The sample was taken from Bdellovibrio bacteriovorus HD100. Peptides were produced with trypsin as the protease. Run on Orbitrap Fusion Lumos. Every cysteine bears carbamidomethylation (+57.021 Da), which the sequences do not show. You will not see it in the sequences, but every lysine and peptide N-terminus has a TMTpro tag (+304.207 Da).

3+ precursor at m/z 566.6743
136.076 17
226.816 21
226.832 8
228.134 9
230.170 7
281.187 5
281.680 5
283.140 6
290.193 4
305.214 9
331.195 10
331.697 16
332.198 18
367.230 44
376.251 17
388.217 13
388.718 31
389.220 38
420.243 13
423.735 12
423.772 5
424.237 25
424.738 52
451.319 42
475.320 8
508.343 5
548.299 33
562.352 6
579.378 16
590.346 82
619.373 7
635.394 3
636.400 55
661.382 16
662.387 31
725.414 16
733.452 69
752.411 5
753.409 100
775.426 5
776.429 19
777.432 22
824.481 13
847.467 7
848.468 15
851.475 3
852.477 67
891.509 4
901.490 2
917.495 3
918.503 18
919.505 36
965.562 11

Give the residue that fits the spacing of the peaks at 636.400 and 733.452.
The spacing of 97.052 matches proline (P), whose residue mass is 97.053.

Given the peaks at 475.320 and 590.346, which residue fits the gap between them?
The interval measures 115.026 and matches aspartate (D), residue mass 115.027.

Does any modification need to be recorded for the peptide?
Nope.

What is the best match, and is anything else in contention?
AVDYVLPGQK
Confidence: 0.99

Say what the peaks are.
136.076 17 imm. Y
226.816 21 ?
226.832 8 ?
228.134 9 ?
230.170 7 ?
281.187 5 ?
281.680 5 y2-NH3++
283.140 6 int(PGQ)
290.193 4 y2++
305.214 9 intact tag
331.195 10 ?
331.697 16 ?
332.198 18 ?
367.230 44 y4++
376.251 17 b1
388.217 13 ?
388.718 31 ?
389.220 38 ?
420.243 13 ?
423.735 12 ?
423.772 5 y5++
424.237 25 ?
424.738 52 ?
451.319 42 y1
475.320 8 b2
508.343 5 ?
548.299 33 ?
562.352 6 a3
579.378 16 y2
590.346 82 b3
619.373 7 y3-NH3
635.394 3 ?
636.400 55 y3
661.382 16 ?
662.387 31 ?
725.414 16 a4
733.452 69 y4
752.411 5 ?
753.409 100 b4
775.426 5 ?
776.429 19 ?
777.432 22 ?
824.481 13 a5
847.467 7 ?
848.468 15 ?
851.475 3 ?
852.477 67 b5
891.509 4 ?
901.490 2 ?
917.495 3 ?
918.503 18 ?
919.505 36 ?
965.562 11 b6

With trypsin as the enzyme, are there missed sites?
It has none.